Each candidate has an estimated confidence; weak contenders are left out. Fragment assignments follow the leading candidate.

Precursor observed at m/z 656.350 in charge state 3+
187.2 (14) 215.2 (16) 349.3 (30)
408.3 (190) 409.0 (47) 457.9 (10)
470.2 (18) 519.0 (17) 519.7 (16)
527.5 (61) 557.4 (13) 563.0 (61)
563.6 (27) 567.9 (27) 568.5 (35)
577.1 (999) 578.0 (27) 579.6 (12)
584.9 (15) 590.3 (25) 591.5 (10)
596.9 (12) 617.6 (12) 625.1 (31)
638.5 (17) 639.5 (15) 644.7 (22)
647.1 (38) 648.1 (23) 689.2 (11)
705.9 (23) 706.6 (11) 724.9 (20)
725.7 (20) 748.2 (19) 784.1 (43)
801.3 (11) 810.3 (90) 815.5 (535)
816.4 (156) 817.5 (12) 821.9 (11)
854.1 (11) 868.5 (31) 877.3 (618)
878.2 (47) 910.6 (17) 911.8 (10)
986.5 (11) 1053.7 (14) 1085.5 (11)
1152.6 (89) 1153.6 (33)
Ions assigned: 349.3 = y3 | 590.3 = y6 | 815.5 = y8 | 408.3 = y8++ | 705.9 = y14++ | 784.1 = y15++ | 877.3 = y16++ | 527.5 = b9++ | 1152.6 = b10 | 577.1 = b10++ | 724.9 = b13++ | 567.9 = b10-H2O++ | 810.3 = b15++ or b7 | 591.5 = y6 13C | 816.4 = y8 13C | 1153.6 = b10 13C
Likeliest peptide: TLWRPGVENVPQAGISDK
Est. probability: 99%
Elemental formula: C87H139N25O27
Calculated mass: 1966.0272 Da
Backbone bonds with an ion: 8 of 17
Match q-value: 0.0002
Measured neutral mass: 1966.028 Da
Order not fixed by the main ion series: T1-L2, P5-N9, P11-Q12, G14-I15, S16-K18

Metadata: The study's record names Bathymodiolus thermophilus and Bathymodiolus azoricus. Sample conditions: material: gill tissue. Proteolysis was carried out with trypsin. MS2 resolution: low (0.5 m/z tolerance).